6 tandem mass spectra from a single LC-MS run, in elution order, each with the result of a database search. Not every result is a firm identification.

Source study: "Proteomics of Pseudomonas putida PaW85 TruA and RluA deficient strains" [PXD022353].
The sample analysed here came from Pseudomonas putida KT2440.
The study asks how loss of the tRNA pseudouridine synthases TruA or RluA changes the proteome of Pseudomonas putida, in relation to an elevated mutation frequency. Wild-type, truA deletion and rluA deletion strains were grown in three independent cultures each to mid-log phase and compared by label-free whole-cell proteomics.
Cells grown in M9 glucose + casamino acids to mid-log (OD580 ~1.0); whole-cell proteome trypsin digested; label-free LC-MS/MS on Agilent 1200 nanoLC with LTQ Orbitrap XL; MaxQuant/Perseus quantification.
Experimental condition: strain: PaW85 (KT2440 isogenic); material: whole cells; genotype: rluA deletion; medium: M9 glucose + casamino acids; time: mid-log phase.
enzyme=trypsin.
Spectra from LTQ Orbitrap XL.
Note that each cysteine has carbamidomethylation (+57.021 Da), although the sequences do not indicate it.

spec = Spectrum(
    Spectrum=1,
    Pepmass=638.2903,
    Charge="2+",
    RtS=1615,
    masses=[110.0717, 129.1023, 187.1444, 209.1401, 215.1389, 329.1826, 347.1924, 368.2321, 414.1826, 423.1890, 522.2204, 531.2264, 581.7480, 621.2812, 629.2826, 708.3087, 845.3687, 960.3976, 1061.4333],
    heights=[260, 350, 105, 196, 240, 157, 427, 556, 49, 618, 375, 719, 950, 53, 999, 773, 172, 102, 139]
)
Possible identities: {"LTTDHSQCTGR": "99%"}
Peak identities:
110.07: Imm-H
187.14: a2
215.14: b2
414.18: y7-H2O^2
423.19: y7^2
522.22: y9-H2O^2
531.23: y9^2
581.75: y10^2
621.28: y5
629.28: precursor-H2O^2
708.31: y6
845.37: y7
960.40: y8
1061.43: y9

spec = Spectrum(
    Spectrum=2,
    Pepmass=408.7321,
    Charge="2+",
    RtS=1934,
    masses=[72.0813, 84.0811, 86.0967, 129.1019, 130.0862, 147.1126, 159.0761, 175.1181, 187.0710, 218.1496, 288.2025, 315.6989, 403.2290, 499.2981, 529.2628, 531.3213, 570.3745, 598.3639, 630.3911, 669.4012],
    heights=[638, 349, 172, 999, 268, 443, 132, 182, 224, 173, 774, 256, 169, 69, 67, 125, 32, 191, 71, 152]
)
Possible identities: {"GEVKDIR": "70%", "GEVKDLR": "30%"}
Peak identities for the first candidate:
72.08: Imm-V
84.08: Imm-K-NH3
86.10: Imm-L/I
159.08: a2
175.12: y1
187.07: b2
288.20: y2
315.70: y5^2
403.23: y3
529.26: b5
531.32: y4
630.39: y5

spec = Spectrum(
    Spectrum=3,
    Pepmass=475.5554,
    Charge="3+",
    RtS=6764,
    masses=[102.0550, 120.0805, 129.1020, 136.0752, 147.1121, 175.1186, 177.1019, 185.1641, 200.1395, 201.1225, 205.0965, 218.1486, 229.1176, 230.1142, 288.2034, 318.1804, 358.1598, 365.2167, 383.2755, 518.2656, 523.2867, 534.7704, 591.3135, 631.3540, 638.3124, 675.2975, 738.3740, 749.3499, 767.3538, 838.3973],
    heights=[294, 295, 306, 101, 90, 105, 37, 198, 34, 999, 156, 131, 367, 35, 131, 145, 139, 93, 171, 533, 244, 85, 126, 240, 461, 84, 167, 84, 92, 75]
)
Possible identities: {"DLETQAEDGTFAK": "99%"}
Peak identities:
102.06: Imm-E
120.08: Imm-F
129.10: y1-H2O
147.11: y1
200.14: y2-H2O
201.12: a2
218.15: y2
229.12: b2
230.11: int. TQ
358.16: b3
365.22: y3
523.29: y5
638.31: y6
749.35: y7-H2O
767.35: y7
838.40: y8

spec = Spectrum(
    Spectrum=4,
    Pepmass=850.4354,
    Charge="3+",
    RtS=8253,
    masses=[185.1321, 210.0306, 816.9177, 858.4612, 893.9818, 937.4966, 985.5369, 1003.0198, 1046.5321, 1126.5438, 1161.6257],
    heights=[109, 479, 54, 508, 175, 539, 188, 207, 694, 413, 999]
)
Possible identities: {"LALCSMSAPIEQEDRHQVIVPR": "90%"}
Peak identities:
858.46: y14^2
893.98: y15^2
937.50: y16^2
1003.02: y17^2
1046.53: y18^2
1126.54: y19^2

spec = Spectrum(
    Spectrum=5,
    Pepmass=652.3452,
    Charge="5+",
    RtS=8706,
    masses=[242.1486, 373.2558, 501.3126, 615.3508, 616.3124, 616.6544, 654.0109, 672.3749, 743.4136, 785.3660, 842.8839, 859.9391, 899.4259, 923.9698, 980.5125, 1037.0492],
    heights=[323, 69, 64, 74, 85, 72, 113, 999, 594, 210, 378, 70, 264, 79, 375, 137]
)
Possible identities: {"LQVIVDHALKGEHYDQLIAADNAAGNQVVR": "80%", "IQVIVDHALKGEHYDQLIAADNAAGNQVVR": "10%"}
Peak identities for the first candidate:
242.15: b2
373.26: y3
501.31: y4
615.35: y5
616.31: b16^3
654.01: b17^3
672.37: y6
743.41: y7
859.94: b15^2
923.97: b16^2
980.51: b17^2
1037.05: b18^2

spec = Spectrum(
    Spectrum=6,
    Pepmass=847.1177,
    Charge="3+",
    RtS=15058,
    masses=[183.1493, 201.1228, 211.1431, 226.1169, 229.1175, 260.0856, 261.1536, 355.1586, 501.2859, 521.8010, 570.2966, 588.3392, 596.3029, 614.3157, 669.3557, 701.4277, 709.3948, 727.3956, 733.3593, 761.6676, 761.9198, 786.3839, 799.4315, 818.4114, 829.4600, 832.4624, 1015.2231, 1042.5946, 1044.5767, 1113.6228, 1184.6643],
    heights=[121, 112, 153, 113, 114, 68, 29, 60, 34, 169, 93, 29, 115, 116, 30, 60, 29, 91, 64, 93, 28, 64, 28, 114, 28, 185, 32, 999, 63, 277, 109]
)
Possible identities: {"DGSIAGLLGASPGASTAAPIMLDVLNK": "90%"}
Peak identities:
183.15: int. PI-CO
201.12: int. SI
211.14: int. PI
226.12: int. PGA
229.12: int. LD
260.09: b3
261.15: y2
355.16: b4-H2O
521.80: y9^2
570.30: int. PIMLD
588.34: y5
596.30: b7-H2O
614.32: b7
701.43: y6
709.39: b8-H2O
727.40: b8
799.43: y16^2
832.46: y7
1042.59: y9
1113.62: y10
1184.66: y11